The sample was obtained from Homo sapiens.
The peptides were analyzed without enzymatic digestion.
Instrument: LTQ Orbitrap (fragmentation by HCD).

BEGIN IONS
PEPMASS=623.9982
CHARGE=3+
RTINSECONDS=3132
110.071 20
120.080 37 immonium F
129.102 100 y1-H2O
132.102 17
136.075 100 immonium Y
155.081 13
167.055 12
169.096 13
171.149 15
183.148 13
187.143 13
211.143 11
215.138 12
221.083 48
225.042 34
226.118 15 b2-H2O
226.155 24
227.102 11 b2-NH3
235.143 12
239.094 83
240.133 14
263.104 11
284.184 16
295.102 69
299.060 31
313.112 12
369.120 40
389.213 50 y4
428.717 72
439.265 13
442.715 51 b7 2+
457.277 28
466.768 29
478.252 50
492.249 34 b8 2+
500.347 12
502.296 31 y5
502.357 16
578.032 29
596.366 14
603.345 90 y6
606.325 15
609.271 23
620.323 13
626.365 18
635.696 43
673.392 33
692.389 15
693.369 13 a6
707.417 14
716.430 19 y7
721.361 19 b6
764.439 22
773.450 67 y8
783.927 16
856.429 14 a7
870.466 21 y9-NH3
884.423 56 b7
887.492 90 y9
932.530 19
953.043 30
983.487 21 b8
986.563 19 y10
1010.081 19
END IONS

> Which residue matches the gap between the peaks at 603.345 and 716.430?
For a gap of 113.085, the match is leucine or isoleucine (L/I), with residue mass 113.084.

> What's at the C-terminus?
K = lysine.

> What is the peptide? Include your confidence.
KDRSSFYVNGLTLGGQK
P(correct): 0.99
Competing matches: -

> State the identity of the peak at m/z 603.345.
m/z 603.345, ion y6, the last 6 residues (TLGGQK), charge 1+.

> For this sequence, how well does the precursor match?
The error is -0.9 ppm, given a calculated m/z of 623.9988.

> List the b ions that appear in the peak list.
b6, b7 and b8.

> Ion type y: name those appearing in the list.
y4, y5, y6, y7, y8, y9 and y10.